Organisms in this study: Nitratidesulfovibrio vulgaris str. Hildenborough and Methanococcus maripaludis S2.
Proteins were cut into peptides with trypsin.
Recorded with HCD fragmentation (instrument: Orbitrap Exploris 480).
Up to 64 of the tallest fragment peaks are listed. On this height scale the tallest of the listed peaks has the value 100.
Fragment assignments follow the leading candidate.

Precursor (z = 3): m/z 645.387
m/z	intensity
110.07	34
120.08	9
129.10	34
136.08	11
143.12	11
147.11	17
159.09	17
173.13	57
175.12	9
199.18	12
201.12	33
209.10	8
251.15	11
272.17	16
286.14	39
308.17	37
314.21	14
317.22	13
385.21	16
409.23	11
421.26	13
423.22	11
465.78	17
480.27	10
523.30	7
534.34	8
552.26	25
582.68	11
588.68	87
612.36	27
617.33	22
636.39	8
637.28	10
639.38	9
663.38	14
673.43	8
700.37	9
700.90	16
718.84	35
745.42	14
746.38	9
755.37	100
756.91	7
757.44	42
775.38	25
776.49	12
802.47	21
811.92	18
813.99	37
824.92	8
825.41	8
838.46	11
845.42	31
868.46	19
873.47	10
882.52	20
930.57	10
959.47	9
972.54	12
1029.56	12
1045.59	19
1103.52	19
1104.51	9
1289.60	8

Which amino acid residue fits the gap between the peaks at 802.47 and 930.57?
The observed gap, 128.10, agrees with the residue mass of lysine (K), 128.09.

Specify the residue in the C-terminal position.
Lysine [K].

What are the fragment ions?
588.68 → y(15)(3+)
757.44 → y(13)(2+)
308.17 → b(3)
813.99 → y(14)(2+)
129.10 → y(1)-H2O
110.07 → immonium H
612.36 → y(16)(3+)
802.47 → y(7)
882.52 → y(15)(2+)
1045.59 → y(9)
465.78 → y(8)(2+)
147.11 → y(1)
700.90 → y(12)(2+)
663.38 → b(6)
317.22 → y(3)
421.26 → b(4)
143.12 → a(2)
930.57 → y(8)
639.38 → prec-H2O(3+)
673.43 → y(6)
636.39 → y(11)(2+)
534.34 → b(5)
523.30 → y(9)(2+)

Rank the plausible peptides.
VAHLIELLDKEDKLGIK
Confidence: 0.99
Likely co-fragmented peptide: ADVVLFWGSNPMHAHPR (3+), giving y(1) 175.12, y(2) 272.17, b(3) 286.14, b(4) 385.21, y(3) 409.23, y(5) 617.33, y(7) 845.42, y(8) 959.47, y(10) 1103.52, y(11) 1289.60